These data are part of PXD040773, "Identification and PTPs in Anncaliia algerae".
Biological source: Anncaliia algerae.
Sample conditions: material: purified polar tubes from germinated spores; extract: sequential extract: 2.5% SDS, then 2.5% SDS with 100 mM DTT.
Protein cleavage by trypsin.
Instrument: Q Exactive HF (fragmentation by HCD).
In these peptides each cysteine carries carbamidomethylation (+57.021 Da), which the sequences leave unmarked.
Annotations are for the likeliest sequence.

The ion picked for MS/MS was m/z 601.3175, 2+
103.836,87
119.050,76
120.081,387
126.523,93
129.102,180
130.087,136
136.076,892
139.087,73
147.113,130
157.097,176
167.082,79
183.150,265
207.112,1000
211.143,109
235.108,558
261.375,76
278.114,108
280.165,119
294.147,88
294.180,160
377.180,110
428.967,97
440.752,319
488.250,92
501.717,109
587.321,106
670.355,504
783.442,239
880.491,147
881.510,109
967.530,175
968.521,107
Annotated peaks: {"147.113": "y1", "294.180": "y2", "670.355": "y5", "783.442": "y6", "880.491": "y7", "440.752": "y7(2+)", "967.530": "y8", "235.108": "b2", "129.102": "y1-H2O", "130.087": "y1-NH3", "207.112": "a2", "294.147": "a3", "183.150": "PI-CO internal", "211.143": "PI internal", "278.114": "YN internal", "377.180": "YNV internal", "488.250": "PIYN internal", "587.321": "PIYNV internal", "120.081": "imm F", "136.076": "imm Y"}
Likeliest peptide: AYSPIYNVFK (very strong)
Theoretical neutral mass: 1200.6179 Da
Backbone bonds with an ion: 6 of 9
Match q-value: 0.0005
Source protein: Uncharacterized protein (H312_00433, A0A059F5D5)
Residues: 123-132
Taxon: Anncaliia algerae
Order not shown by the fragments: A1-Y2, Y6-V8